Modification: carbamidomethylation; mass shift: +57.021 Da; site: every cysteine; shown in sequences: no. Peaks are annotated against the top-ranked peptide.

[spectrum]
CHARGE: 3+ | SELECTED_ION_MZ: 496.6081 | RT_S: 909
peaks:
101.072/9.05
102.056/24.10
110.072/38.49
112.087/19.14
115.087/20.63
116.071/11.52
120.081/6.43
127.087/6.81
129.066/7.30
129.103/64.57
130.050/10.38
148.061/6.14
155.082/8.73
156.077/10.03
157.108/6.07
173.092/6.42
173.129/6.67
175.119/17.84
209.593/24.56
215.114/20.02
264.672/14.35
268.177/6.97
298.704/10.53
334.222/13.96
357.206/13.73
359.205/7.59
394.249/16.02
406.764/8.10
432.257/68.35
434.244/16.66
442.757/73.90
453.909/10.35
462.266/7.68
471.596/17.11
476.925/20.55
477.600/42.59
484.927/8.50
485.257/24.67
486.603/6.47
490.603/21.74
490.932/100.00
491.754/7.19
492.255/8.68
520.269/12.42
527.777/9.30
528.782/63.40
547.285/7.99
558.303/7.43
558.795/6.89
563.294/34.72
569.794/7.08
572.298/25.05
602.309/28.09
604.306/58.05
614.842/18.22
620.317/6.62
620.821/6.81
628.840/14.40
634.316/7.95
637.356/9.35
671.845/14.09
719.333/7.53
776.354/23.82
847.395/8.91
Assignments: y4 = 432.257, y5 +D = 547.285, y6 +G = 604.306, y7 +D = 719.333, y8 +G = 776.354, y9 +A = 847.395, y11(2+) +RL = 558.795, y12(2+) +S = 602.309, y13(3+) +R = 453.909, b4(2+) = 264.672, b8(2+) = 442.757, b10(2+) +GD = 528.782, b11(2+) +S = 572.298, b12(2+) +L = 628.840, y2-NH3 = 215.114, y13-NH3(2+) = 671.845, b2-NH3 = 268.177, b8-NH3(2+) = 434.244, b9-H2O(2+) = 462.266, b10-NH3(2+) = 520.269, b11-H2O(2+) = 563.294, parent-H2O(3+) = 490.603, parent-NH3(3+) = 490.932, internal-AG-CO = 101.072, internal-AG = 129.066, Imm-R-NH3 = 112.087
Interpretation: KRSRLAGDGDSLRG (prob. 99%)
Modifications: none
Molecular formula: C59H106N24O21
Calculated mass: 1486.7964 Da
Mass error: +4.1 ppm
Backbone bonds with an ion: 12 of 13
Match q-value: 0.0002

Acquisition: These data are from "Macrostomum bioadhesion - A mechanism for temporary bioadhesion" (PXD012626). Species: Macrostomum lignano. Experimental condition: strain: DV1; material: tail tissue; extract: deglycosylated. Enzymatic digestion was performed using Lys-N. Instrument: Q Exactive (fragmentation by HCD).